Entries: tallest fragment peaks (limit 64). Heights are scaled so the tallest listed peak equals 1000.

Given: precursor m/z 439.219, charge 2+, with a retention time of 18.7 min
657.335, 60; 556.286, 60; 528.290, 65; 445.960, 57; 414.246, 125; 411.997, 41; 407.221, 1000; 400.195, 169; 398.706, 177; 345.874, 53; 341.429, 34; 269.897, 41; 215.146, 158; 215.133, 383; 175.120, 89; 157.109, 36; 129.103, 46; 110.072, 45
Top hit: RGADGVM(ox)R (confidence 0.90)
Mods: oxidation on M7
Calculated mass: 876.4236 Da
Explained intensity: 61%
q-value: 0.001
Measured neutral mass: 876.423 Da
Fragment assignments:
mz,ion
175.120,y1
400.195,b4
556.286,b6
157.109,y1-H2O
414.246,y4-CH4SO
657.335,y7-CH4SO
528.290,a6
407.221,precursor-CH4SO²⁺

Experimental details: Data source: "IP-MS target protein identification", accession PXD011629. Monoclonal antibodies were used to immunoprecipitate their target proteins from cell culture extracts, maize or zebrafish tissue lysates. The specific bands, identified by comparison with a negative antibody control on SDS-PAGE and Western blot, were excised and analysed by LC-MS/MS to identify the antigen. Sample conditions: material: SDS-PAGE gel band of immunoprecipitate; treatment: immunoprecipitation with monoclonal antibody; extract: antibody pull-down, in-gel digest. Protease: trypsin. Dissociation method: HCD.